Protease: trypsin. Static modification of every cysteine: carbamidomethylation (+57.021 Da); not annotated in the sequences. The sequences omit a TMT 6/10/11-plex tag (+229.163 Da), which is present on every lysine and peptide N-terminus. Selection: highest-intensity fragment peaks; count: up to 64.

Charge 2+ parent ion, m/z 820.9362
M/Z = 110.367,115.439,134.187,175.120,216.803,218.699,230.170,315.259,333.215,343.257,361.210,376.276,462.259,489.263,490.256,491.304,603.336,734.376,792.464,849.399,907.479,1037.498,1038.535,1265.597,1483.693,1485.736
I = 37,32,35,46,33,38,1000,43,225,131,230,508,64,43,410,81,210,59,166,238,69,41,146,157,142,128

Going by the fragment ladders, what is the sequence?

Precursor neutral mass is 1639.858 Da (m/z 820.9362, charge state 2+).

y series, read from the C-terminus, starting from water plus a proton (19.018):
y1 376.276: +357.258 = K(+229.16)
y2 491.304: +115.028 = D
y ion 792.464: +301.160 = a gap that this step does not resolve
y ion 1038.535: +246.071 = a gap, perhaps D + M
MH+ minus the last y ion: 602.33 = a gap that this step does not resolve

The b ladder begins at 1.007 (a proton) and is read from the N-terminus:
b1 361.210: +360.203 = M with the terminal +229.16
b2 490.256: +129.046 = E
b3 603.336: +113.080 = L/I
b4 734.376: +131.040 = M
b5 849.399: +115.023 = D
b7 1037.498: +188.099 = a gap, perhaps S + T
b9 1265.597: +228.099 = a gap, perhaps D + L/I, or E + V, or M + P, or N + N
Final b -> MH+ less water: 357.26 = K(+229.16)

Given the precursor mass, the b ion at 1037.498 and the y ion at 491.304 break bonds that are 113.07 apart: L/I

Combined: MELMD<188.099>LDK. These steps give only the mass of each gap. Each L may be isoleucine.

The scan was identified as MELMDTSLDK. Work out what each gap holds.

- TS: calculated 188.080, observed 188.099
Whole peptide: calculated 1639.857 Da, measured 1639.858.

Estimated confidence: near certain
Identified fragments: {"whole tag": 230.170, "y1": 376.276, "b2": 490.256, "b5": 849.399, "b1": 361.210, "a1": 333.215, "b3": 603.336, "y5": 792.464, "b9": 1265.597, "y7": 1038.535, "y2": 491.304, "a2": 462.259, "b4": 734.376, "b7": 1037.498}